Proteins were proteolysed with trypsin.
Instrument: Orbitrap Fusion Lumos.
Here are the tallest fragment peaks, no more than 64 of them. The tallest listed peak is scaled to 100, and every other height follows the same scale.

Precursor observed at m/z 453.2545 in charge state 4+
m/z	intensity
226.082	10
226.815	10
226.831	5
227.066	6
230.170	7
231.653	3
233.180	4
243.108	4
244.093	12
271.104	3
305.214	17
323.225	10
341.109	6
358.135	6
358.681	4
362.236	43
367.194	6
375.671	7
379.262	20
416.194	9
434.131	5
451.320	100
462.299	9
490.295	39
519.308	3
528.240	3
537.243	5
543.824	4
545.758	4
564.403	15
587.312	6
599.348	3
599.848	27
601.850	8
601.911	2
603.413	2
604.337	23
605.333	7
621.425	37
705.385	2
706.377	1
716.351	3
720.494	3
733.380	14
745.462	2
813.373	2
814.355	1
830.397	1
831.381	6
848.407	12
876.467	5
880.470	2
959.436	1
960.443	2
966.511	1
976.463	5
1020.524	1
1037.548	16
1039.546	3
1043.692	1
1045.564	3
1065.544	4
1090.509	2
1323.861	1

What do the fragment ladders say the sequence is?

The precursor's neutral mass is 1808.989 Da, given m/z 453.2545 and charge 4+.

The y series goes from the C-terminus, and its starting value is water plus a proton (19.018):
y1 451.320: +432.302 = K(+304.21)
y2 564.403: +113.083 = L/I
y3 621.425: +57.022 = G
y4 720.494: +99.069 = V
Between the last y ion and the whole peptide (MH+): 1089.50 = a gap of unknown composition

b ions in order from the N-terminus, measured from a proton (1.007):
b1 362.236: +361.229 = G with the terminal +304.21
b2 490.295: +128.059 = Q
b3 604.337: +114.042 = N
b4 733.380: +129.043 = E
b5 848.407: +115.027 = D
b6 976.463: +128.056 = Q
b7 1090.509: +114.046 = N

This spectrum was matched to [TMTpro]-GQNEDQNVGIK[TMTpro], which has a computed mass of 1808.988 Da. The ladders do not distinguish L from I.

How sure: very high
Labelled peaks: 226.08 [internal NE-18], 243.11 [internal QN], 244.09 [internal NE], 305.21 [intact tag], 358.14 [internal DQN], 362.24 [b1], 451.32 [y1], 462.30 [a2], 490.30 [b2], 564.40 [y2], 587.31 [b3-17], 603.41 [y3-18], 604.34 [b3], 621.43 [y3], 705.39 [a4], 716.35 [b4-17], 720.49 [y4], 733.38 [b4], 830.40 [b5-18], 831.38 [b5-17], 848.41 [b5], 959.44 [b6-17], 960.44 [b6-17+i], 976.46 [b6], 1090.51 [b7]